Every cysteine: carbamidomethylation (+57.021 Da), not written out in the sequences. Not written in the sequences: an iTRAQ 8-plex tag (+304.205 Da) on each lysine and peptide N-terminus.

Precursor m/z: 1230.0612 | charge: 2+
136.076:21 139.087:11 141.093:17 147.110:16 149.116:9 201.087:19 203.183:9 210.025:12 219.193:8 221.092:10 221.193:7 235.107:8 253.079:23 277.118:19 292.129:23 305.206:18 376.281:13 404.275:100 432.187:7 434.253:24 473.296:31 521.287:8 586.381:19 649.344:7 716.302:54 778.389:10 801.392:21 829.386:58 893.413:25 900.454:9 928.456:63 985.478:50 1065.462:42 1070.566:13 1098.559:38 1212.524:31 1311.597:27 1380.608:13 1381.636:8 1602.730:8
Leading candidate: ESQEDGDFVSFGLSAGYAEF
Confidence: 90%
Not ruled out: n/a
Mods: only the fixed ones
Chemical formula: C103[13C]7H155N24[15N]O39
Mass error: -1.7 ppm
Bond coverage: 9 of 19
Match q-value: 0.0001
Taxon: Penaeus vannamei
Termini: one end was not made by the enzyme
Residues whose order the peaks leave open: G6-D7, S10-G12, L13-F20
Peaks accounted for: 434.25 = b1, 521.29 = b2, 649.34 = b3, 778.39 = b4, 893.41 = b5, 1065.46 = b7, 1212.52 = b8, 1311.60 = b9, 1602.73 = b12, 277.12 = y2-H2O, 1380.61 = b10-H2O, 292.13 = internal SFG, 136.08 = imm Y

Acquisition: Sample source (organism): Penaeus vannamei. Sample conditions: material: hepatopancreas; treatment: white spot syndrome virus infection; time: 12 h post infection. enzyme=trypsin. These spectra were measured on Q Exactive HF.